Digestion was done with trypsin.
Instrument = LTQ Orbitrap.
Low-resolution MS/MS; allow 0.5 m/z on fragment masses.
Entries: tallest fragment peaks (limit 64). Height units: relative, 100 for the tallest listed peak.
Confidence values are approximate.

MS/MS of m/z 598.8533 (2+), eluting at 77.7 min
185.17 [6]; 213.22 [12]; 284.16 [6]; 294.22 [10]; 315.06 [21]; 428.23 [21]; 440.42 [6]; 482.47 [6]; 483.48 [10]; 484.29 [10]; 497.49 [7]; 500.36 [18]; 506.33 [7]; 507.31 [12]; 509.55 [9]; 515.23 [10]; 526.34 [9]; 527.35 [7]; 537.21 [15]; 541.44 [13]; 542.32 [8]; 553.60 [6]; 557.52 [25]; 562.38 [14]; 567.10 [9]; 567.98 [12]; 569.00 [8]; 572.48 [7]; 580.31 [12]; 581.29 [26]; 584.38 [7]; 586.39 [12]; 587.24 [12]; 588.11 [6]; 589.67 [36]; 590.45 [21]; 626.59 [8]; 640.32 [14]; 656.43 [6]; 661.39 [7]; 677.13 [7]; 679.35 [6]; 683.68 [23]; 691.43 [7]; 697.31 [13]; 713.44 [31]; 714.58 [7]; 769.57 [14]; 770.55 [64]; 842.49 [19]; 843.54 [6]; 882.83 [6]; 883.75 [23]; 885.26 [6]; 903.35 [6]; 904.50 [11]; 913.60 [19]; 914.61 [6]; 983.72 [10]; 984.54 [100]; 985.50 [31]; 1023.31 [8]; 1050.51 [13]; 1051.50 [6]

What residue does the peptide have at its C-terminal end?
It is lysine (K).

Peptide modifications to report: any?
Modifications to report: none.

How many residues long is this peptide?
It contains 11 residues.

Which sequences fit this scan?
SNIIVLSVHSK
How sure: strong

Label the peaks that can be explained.
b2-NH3 at 185.17; b3 at 315.06; b4 at 428.23; precursor-H2O²⁺ at 589.67; b6 at 640.32; y7 at 769.57; b10 at 1050.51; b10 M+1 at 1051.50